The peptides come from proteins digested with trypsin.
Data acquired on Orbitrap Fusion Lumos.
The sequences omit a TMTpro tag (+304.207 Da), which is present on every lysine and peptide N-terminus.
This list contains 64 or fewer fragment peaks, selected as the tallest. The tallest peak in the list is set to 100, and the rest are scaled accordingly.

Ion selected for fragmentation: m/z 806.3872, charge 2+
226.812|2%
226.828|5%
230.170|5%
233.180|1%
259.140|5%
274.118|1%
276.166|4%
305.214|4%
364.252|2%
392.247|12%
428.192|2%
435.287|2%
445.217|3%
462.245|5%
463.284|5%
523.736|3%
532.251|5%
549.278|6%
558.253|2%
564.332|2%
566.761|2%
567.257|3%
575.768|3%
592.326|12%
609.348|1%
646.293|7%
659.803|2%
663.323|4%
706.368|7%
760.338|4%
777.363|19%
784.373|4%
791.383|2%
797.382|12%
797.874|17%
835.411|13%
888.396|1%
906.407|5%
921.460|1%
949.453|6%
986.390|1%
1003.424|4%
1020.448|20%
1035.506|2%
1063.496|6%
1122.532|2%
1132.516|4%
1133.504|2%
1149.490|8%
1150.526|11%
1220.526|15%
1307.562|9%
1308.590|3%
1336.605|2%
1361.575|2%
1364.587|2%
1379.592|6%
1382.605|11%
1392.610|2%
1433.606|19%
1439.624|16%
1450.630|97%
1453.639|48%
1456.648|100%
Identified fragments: y2 +TR (276.166), y3 +W (462.245), y4 +S (549.278), y5 +N (663.323), y6 +N (777.363), y7 +E (906.407), y8 +N (1020.448), y9 +E (1149.490), y10 +A (1220.526), b1 +S (392.247), b2 +A (463.284), b3 +E (592.326), b4 +N (706.368), b5 +E (835.411), b6 +N (949.453), b7 +N (1063.496), b8 +S (1150.526), b9 +W (1336.605), y2-NH3 (259.140), y3-NH3 (445.217), y4-NH3 (532.251), y5-NH3 (646.293), y6-NH3 (760.338), y7-H2O (888.396), y8-NH3 (1003.424), b8-H2O (1132.516), b8-NH3 (1133.504), a1 (364.252), a2 (435.287), a3 (564.332), a6 (921.460), a7 (1035.506), a8 (1122.532), prec-H2O++ (797.382), prec-NH3++ (797.874), cleaved tag (305.214)
Leading candidate: SAENENNSWTR [99%]
Modified residues: only the fixed ones
Cleavages seen: 9 of 10
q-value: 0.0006